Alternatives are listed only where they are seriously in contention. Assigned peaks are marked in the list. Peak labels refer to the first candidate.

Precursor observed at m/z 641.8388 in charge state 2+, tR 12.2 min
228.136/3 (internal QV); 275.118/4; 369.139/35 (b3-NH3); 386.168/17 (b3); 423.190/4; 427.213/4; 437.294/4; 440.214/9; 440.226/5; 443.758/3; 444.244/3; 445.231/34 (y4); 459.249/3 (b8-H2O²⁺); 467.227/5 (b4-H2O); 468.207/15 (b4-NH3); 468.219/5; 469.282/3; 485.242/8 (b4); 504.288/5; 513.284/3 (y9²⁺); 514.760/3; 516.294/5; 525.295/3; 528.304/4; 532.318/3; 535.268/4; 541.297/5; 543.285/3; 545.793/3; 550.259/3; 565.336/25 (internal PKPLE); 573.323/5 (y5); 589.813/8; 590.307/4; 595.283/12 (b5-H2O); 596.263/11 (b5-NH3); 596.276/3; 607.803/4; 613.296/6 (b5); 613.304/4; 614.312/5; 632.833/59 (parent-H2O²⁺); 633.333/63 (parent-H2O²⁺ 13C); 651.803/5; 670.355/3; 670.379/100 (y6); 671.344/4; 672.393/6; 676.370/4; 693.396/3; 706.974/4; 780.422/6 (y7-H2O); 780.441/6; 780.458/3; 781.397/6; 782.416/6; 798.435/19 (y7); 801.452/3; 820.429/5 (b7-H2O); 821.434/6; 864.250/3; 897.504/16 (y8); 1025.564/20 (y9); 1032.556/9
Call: QEQVQPKPLES
Estimated probability: 0.99
Calculated mass: 1281.6565 Da | Error: +5.1 ppm | Explained intensity: 72% | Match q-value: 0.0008 | Protein: Apolipoprotein A-IV (Apoa4, P06728)

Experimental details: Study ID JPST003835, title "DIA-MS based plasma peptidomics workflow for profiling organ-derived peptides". The sample originates from Mus musculus. Recorded for this sample: material: liver; extract: endogenous peptide extract. Protease treatment was omitted before the peptides were measured. The mass spectrometer used for acquisition was timsTOF HT.